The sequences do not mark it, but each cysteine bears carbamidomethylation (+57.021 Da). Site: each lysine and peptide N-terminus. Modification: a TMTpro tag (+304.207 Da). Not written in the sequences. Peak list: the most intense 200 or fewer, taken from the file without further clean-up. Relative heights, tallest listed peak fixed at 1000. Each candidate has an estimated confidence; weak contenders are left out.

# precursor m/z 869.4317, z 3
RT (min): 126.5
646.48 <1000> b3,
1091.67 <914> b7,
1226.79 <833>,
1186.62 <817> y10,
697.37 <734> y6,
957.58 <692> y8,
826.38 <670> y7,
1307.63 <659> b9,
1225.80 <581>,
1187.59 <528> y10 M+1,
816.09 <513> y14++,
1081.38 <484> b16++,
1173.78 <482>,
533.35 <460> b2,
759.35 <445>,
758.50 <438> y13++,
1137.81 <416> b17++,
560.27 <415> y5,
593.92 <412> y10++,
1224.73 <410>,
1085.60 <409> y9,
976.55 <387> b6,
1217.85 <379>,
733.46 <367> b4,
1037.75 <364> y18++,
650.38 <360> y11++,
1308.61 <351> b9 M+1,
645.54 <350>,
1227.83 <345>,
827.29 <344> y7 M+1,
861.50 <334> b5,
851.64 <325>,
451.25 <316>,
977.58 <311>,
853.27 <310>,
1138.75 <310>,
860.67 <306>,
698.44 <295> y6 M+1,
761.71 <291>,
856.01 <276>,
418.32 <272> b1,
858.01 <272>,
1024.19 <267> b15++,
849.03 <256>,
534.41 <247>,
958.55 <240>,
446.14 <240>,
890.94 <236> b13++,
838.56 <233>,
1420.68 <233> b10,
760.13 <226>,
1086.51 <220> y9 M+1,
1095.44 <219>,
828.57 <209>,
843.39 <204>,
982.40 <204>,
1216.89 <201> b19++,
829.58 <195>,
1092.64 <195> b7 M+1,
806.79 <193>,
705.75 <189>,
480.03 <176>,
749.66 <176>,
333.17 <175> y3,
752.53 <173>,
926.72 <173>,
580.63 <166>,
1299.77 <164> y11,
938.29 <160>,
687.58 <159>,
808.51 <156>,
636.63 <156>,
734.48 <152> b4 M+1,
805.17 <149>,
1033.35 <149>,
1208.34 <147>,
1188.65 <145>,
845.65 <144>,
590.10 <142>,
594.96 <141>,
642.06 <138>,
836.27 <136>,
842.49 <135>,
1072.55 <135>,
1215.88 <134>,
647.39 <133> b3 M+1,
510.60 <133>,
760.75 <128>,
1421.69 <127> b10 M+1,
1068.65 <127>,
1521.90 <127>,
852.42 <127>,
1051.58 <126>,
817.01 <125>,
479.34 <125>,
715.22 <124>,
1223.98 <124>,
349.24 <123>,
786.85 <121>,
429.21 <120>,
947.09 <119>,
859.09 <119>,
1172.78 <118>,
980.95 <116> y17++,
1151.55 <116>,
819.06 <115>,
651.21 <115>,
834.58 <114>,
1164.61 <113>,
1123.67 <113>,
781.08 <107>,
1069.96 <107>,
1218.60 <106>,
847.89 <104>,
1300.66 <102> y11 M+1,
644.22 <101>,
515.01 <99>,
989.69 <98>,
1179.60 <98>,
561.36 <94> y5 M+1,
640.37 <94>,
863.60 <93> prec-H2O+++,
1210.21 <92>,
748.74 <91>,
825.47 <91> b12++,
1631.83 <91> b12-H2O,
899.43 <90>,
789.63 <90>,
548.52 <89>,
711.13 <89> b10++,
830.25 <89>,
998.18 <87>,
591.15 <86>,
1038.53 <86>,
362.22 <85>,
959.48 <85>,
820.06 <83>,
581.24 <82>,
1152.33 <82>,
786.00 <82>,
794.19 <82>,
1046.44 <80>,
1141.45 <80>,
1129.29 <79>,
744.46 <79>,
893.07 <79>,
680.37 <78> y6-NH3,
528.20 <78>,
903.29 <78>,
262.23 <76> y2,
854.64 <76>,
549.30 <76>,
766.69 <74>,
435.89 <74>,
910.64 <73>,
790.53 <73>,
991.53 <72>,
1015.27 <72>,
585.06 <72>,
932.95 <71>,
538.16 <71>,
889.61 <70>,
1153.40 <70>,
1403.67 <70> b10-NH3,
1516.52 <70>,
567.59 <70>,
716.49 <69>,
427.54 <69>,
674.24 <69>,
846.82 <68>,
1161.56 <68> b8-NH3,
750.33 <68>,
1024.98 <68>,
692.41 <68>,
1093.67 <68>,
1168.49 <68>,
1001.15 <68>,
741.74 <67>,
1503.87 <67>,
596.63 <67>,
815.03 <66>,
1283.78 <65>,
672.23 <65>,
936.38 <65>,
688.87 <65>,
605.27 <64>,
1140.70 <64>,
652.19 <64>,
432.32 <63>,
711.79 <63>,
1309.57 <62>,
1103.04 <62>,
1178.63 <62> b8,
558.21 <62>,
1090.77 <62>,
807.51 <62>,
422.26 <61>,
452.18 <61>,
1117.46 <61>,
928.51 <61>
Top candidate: LDISQDDSEITQMEHNLASR (very strong, 99%)
Modified residues: only the fixed ones
Molecular formula: C101[13C]7H177N29[15N]2O41S
Monoisotopic mass: 2605.2614 Da
Cleavages seen: 19 of 19
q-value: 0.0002
Taxon: Homo sapiens
Observed mass: 2605.273 Da
Stretches of unproven order: none

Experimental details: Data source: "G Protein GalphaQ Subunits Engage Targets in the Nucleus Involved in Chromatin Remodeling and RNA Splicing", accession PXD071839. organism=Homo sapiens. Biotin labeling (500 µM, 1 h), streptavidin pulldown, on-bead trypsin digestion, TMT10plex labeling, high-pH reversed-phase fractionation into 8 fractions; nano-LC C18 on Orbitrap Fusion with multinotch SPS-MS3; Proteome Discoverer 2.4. Recorded for this sample: strain: HEK293A; material: cells; extract: streptavidin pulldown of biotinylated proteins; multiplexed conditions: Galphaq(Q209L)-TurboID, Galphaq(wild type)-TurboID, TurboID-CaaX control. The digest was prepared with trypsin. Instrument: Orbitrap Fusion, CID. Fragment masses are of low resolution, good to about 0.5 m/z.